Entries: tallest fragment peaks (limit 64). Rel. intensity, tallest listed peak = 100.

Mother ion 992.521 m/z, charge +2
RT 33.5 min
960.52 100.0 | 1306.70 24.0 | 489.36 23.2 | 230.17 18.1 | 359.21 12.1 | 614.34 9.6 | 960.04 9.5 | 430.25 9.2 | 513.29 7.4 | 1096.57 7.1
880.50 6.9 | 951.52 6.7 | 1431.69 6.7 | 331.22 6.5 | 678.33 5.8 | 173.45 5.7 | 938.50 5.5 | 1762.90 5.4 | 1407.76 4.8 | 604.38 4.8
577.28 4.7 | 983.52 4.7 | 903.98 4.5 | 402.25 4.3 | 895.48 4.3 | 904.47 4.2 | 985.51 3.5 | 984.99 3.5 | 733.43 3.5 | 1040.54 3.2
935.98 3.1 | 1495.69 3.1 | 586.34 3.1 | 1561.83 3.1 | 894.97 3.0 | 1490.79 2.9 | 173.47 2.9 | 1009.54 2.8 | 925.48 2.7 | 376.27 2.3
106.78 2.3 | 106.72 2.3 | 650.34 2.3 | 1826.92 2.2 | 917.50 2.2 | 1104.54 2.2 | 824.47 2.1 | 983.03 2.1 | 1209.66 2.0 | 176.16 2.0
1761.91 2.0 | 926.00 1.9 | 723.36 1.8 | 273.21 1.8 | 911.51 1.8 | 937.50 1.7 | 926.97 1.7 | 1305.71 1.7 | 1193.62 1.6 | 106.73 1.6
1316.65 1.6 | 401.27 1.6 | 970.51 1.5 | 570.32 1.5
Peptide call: (+229.16)-EAM(+15.99)TPLSEFEDK(+229.16)L
Estimated probability: 0.99
Formula: C82[13C]8H144N16[15N]2O29S
Theoretical neutral mass: 1983.0276 Da
Bond coverage: 12 of 12
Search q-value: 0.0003
Source protein: Elongation factor 2 (LOS1, Q9ASR1)
Location: 831-843
Neutral mass: 1983.027 Da
Order not shown by the fragments: none
Fragment assignments: 230.17 whole tag; 331.22 a1; 359.21 b1; 402.25 a2; 430.25 b2; 489.36 y2; 513.29 b3-CH4SO; 577.28 b3; 604.38 y3; 614.34 b4-CH4SO; 650.34 a4; 678.33 b4; 733.43 y4; 824.47 b6-CH4SO; 880.50 y5; 926.97 b12²⁺; 960.52 p-CH4SO²⁺; 983.52 p-H2O²⁺; 1009.54 y6; 1040.54 b8-CH4SO; 1096.57 y7; 1104.54 b8; 1209.66 y8; 1306.70 y9; 1316.65 b10-CH4SO; 1407.76 y10; 1490.79 y11-CH4SO; 1495.69 b11; 1561.83 y12-CH4SO

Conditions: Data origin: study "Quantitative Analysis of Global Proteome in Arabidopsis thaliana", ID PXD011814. Sample origin: Arabidopsis thaliana. Liquid nitrogen grinding, urea lysis, TCA precipitation, trypsin digestion, TMT 6-plex labelling, high pH RP-HPLC into 18 fractions, nanoLC-MS/MS on Q Exactive with EASY-nLC 1000. Recorded for this sample: material: seedling. Proteins were subjected to digestion with trypsin. These are HCD spectra acquired on Q Exactive.